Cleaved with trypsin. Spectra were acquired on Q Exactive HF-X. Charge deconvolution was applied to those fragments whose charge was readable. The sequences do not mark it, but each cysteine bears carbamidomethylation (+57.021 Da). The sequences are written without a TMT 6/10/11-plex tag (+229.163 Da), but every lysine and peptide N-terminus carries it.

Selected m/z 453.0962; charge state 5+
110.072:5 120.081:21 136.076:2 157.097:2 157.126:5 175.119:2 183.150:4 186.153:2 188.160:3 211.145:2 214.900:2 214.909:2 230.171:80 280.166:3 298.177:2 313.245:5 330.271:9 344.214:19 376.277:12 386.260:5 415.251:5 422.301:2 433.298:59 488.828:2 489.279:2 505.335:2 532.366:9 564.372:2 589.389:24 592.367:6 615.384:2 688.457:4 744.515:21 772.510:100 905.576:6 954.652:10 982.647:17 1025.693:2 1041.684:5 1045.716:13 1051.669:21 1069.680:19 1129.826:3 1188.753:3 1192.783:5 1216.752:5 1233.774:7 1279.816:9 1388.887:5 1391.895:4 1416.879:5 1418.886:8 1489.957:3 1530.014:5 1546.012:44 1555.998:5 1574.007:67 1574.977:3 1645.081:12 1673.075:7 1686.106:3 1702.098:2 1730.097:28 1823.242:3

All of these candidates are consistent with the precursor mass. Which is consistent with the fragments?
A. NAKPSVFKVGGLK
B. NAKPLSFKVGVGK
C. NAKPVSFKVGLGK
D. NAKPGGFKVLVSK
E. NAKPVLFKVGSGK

B fits best. Matching the b and y ions to the spectrum gives 5 for A, 18 for B, 6 for C, 5 for D and 6 for E.

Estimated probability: 99%
Labelled peaks:
immonium F: 120.081
int. VG: 157.097
int. PL-CO: 183.150
int. PL: 211.145
cleaved tag: 230.171
int. PLS-H2O: 280.166
int. PLS: 298.177
b1: 344.214
y1: 376.277
b2: 415.251
y2: 433.298
int. FK: 505.335
y3: 532.366
y4: 589.389
int. SFK: 592.367
y5: 688.457
a3: 744.515
b3: 772.510
a5: 954.652
b5: 982.647
a6: 1041.684
y6: 1045.716
b6-H2O: 1051.669
b6: 1069.680
a7: 1188.753
y7: 1192.783
b7: 1216.752
y8: 1279.816
y10: 1489.957
a8: 1546.012
b8-H2O: 1555.998
b8: 1574.007
a9: 1645.081
b9: 1673.075
a10: 1702.098
b10: 1730.097